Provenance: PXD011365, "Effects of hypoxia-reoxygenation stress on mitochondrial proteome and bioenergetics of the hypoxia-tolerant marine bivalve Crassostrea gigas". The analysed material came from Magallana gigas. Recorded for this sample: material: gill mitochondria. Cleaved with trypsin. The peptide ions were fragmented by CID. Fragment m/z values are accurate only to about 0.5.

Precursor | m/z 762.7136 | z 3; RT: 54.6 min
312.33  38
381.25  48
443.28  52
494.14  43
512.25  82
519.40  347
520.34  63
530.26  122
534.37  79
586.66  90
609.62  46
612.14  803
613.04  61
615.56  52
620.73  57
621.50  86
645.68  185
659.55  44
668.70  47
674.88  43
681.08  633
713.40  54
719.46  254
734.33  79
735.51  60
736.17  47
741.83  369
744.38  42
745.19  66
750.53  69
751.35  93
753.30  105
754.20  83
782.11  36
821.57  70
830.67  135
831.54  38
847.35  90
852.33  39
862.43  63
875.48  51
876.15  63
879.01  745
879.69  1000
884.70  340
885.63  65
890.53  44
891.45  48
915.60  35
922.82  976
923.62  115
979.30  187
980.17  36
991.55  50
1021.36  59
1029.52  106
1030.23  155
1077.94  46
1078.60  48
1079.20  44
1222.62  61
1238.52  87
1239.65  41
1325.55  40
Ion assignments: {"443.28": "b4", "512.25": "b5-18", "519.40": "y4", "520.34": "y4 M+1", "530.26": "b5", "586.66": "y15(3+)", "719.46": "y19(3+)", "782.11": "y13(2+)", "830.67": "y14(2+)", "862.43": "y7", "879.01": "y15(2+)", "884.70": "b16(2+)", "922.82": "y16(2+)", "979.30": "y17(2+)", "1029.52": "y18(2+)"}
Matches:
#1 MPTLSPPPQSLM(ox)KPMDFPQK, probability 95%
#2 MPTLSPPPQSLMKPM(ox)DFPQK, probability 5%
Modifications: oxidation on M12 | Molecular formula: C102H164N24O29S3 | Share of listed intensity explained: 39% | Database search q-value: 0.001 | Order not shown by the fragments: P8-K13, P14-D16, F17-K20